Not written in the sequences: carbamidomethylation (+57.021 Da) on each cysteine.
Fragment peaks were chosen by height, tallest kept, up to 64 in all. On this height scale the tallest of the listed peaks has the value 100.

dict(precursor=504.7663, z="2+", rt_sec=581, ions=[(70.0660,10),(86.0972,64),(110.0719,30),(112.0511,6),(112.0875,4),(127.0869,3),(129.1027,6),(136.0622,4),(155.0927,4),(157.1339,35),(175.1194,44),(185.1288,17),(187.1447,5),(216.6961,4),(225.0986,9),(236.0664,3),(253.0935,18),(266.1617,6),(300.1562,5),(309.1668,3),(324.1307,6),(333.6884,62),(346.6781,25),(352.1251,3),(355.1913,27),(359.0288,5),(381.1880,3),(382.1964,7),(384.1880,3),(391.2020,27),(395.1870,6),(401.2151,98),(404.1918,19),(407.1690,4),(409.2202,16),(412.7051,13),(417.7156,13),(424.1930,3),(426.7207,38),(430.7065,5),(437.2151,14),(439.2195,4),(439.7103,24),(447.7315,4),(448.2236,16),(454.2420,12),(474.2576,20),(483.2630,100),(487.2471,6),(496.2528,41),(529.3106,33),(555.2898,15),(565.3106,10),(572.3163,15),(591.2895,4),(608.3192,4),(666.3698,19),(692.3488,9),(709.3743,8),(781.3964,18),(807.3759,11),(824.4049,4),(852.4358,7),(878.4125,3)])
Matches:
1) LADHK(+43.01)PER [fairly high, 90%]
Mods: carbamylation on K5
Elemental formula: C42H69N15O14
Precursor error: +3.2 ppm
Share of listed intensity explained: 58%
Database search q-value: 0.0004
Source protein: Ribosome hibernation promoting factor (yhbH, A0A0S4KRU4)
Protein positions: 92-99
Species: Candidatus Nitrospira
Neutral mass: 1007.518 Da
Order taken from the database: P6-E7
Ion assignments: 70.0660 immonium P | 86.0972 immonium L/I | 110.0719 immonium H | 112.0875 immonium R-NH3 | 157.1339 a2 | 175.1194 y1 | 185.1288 b2 | 225.0986 internal-DH-CO | 253.0935 internal-DH | 300.1562 b3 | 309.1668 internal-HK(+43.01) | 324.1307 internal-ADH | 346.6781 y5-NH3^2 | 355.1913 y5^2 | 384.1880 y3-NH3 | 401.2151 y3 | 404.1918 y6-NH3^2 | 409.2202 a4 | 412.7051 y6^2 | 424.1930 internal-DHK(+43.01) | 437.2151 b4 | 439.2195 y7-H2O^2 | 439.7103 y7-NH3^2 | 448.2236 y7^2 | 496.2528 p-NH3^2 | 555.2898 y4-NH3 | 572.3163 y4 | 591.2895 b5-NH3 | 608.3192 b5 | 692.3488 y5-NH3 | 709.3743 y5 | 807.3759 y6-NH3 | 824.4049 y6 | 878.4125 y7-NH3

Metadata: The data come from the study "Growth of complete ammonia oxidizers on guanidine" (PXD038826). The biological source of the sample is Candidatus Nitrospira inopinata. The sample was digested using trypsin. MS/MS on Q Exactive HF, fragmentation by HCD.